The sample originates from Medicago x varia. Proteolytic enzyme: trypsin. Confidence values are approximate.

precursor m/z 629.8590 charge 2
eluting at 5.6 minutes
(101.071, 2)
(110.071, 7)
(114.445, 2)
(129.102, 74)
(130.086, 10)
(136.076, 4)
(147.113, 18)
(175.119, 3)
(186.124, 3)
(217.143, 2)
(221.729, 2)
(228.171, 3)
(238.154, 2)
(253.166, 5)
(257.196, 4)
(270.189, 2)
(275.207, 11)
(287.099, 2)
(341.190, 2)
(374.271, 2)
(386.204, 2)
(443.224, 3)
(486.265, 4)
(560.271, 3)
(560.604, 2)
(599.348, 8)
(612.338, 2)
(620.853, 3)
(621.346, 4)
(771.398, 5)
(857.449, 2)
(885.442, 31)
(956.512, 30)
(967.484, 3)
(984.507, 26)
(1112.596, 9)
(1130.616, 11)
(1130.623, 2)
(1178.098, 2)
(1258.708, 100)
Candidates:
#1 LRSEID(+57.02)NVKK	90%
Calculated monoisotopic mass: 1257.7041 Da | Precursor mass error: -0.5 ppm | Bonds covered: 7 of 9 | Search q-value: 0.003 | Observed mass: 1257.703 Da | Order taken from the database: L1-R2, S3-E4
What each peak is:
mz,ion
1258.708,parent
129.102,y(1)-H2O
885.442,b(7)
956.512,a(8)
984.507,b(8)
147.113,y(1)
275.207,y(2)
130.086,y(1)-NH3
1112.596,b(9)
599.348,b(5)
771.398,b(6)
253.166,b(2)-NH3
621.346,parent-NH3++
486.265,b(4)
257.196,y(2)-H2O
620.853,parent-H2O++
443.224,b(7)++
967.484,b(8)-NH3
270.189,b(2)
857.449,a(7)
374.271,y(3)
386.204,b(6)++